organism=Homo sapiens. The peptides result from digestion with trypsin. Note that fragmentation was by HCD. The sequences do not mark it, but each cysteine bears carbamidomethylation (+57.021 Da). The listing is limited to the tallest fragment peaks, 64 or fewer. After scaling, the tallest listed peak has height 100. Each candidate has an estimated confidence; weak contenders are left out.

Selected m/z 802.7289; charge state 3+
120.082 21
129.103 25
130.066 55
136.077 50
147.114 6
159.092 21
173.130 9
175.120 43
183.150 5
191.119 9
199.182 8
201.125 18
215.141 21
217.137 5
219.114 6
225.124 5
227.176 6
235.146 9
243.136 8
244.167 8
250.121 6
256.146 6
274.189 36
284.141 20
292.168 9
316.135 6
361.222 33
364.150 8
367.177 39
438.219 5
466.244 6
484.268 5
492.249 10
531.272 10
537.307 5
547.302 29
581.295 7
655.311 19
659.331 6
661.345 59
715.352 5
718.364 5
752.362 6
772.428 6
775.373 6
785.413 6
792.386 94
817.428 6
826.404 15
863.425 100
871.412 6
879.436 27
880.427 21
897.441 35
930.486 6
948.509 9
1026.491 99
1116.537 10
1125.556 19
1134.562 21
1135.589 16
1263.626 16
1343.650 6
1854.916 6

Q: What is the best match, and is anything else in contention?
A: EIYKYEAPWTVYAMNWSVR
Confidence: 99%

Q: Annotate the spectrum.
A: Imm-Y at 136.077 | Imm-W at 159.092 | internal TV-CO at 173.130 | y1 at 175.120 | internal TV at 201.125 | a2 at 215.141 | b2-H2O at 225.124 | b2 at 243.136 | internal PW-CO at 256.146 | y2 at 274.189 | internal PW at 284.141 | internal YK at 292.168 | y3 at 361.222 | internal YEA at 364.150 | internal KYEA at 492.249 | y4 at 547.302 | y5 at 661.345 | internal PWTVYA at 718.364 | y6 at 792.386 | b6 at 826.404 | y7 at 863.425 | b7-H2O at 879.436 | b7 at 897.441 | y8 at 1026.491 | b18^2 at 1116.537 | y9 at 1125.556

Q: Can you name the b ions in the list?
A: b2, b6, b7 and b18.

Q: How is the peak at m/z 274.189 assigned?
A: Peak at m/z 274.189, assigned y2: the last 2 residues (VR), charge 1+.

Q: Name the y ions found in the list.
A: y1, y2, y3, y4, y5, y6, y7, y8 and y9.

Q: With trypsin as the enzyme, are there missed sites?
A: Cleavage was missed after K4, for a total of 1.